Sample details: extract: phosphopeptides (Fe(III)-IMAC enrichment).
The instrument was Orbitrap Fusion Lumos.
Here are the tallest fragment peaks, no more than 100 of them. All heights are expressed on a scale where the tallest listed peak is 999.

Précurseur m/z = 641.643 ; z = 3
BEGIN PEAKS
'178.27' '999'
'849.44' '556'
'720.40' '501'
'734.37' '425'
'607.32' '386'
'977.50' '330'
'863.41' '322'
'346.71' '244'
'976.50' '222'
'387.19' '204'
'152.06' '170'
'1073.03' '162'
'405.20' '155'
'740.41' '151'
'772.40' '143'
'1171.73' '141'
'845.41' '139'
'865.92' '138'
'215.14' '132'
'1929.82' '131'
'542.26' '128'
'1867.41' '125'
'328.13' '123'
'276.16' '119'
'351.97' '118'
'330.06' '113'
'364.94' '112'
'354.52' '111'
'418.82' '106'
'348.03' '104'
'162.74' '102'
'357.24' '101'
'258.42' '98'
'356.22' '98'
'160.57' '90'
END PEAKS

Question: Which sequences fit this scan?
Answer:
* LIHENIELES[Phospho]FIEEK - 99%

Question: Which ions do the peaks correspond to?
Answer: y2+ (276.16), internal IEL (356.22), y3-H2O+ (387.19), y3+ (405.20), b5+ (607.32), b6+ (720.40), y6-H3PO4+ (734.37), b7+ (849.44), y7-H3PO4+ (863.41), y8-H3PO4+ (976.50)

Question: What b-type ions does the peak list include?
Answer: b5, b6 and b7.